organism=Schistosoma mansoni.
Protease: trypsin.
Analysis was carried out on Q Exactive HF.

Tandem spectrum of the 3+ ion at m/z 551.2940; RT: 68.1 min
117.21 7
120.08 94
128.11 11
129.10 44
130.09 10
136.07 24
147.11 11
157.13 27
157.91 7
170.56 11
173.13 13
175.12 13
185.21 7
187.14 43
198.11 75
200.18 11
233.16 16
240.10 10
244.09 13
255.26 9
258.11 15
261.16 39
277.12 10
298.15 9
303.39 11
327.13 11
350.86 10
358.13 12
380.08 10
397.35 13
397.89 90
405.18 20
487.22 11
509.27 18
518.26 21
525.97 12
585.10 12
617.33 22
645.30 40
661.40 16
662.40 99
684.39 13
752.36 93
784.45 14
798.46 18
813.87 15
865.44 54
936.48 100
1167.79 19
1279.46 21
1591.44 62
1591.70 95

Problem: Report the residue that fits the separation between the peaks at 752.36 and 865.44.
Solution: Measured gap 113.08 versus residue mass 113.08: a match to leucine or isoleucine (L/I).

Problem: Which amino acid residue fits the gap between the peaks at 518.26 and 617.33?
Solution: The step is 99.07; valine (V) has residue mass 99.07 and matches it.

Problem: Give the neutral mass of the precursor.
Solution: With 1.00728 as the proton mass, (m/z − 1.00728) × 3 = 1650.860 Da.

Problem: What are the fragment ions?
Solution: immonium F 120.08; y1-H2O 129.10; y1-NH3 130.09; y1 147.11; a2 233.16; b2 261.16; int. DQN 358.13; int. FEQ 405.18; y4 509.27; b4 518.26; b5 617.33; y6 752.36; y7 865.44; y8 936.48

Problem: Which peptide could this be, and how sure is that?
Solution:
1. LFEQVVAIDQNFTK	very high, 99%